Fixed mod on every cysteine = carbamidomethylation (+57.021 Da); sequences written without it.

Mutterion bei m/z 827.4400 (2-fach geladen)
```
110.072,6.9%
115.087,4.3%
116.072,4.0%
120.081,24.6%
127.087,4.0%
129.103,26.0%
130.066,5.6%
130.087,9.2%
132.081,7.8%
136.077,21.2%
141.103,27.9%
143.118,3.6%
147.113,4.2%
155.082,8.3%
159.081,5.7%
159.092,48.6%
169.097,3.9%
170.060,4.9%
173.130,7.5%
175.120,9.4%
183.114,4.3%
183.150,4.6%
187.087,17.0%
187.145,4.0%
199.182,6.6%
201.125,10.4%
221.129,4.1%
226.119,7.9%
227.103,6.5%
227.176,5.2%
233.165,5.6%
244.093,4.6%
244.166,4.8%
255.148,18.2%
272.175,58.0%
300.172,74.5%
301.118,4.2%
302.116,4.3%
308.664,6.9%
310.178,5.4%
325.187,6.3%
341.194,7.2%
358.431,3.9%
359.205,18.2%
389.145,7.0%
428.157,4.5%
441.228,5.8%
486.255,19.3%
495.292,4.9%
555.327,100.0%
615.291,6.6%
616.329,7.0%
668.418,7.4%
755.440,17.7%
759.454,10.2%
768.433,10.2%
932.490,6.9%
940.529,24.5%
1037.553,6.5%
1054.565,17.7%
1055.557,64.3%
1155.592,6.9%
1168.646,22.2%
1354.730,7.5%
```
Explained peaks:
* 175.120 = y1
* 272.175 = y2
* 359.205 = y3
* 555.327 = y5
* 668.418 = y6
* 755.440 = y7
* 940.529 = y9
* 1055.557 = y10
* 1168.646 = y11
* 1354.730 = y12
* 300.172 = b2
* 486.255 = b3
* 255.148 = y2-NH3
* 341.194 = y3-H2O
* 1037.553 = y10-H2O
* 173.130 = int(SL-CO)
* 183.114 = int(SL-H2O)
* 201.125 = int(SL)
* 301.118 = int(N(deam)GQ)
* 159.092 = immonium W
Suggested sequence: IWWLN(deam)GQSLPVSPR - confident, 99%
Elemental formula: C78H116N20O20; Calculated monoisotopic mass: 1652.8675 Da; Mass error: -1.2 ppm; Share of listed intensity explained: 60%; Bonds covered: 10 of 13

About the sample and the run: The sample originates from Homo sapiens. Acquired with HCD fragmentation.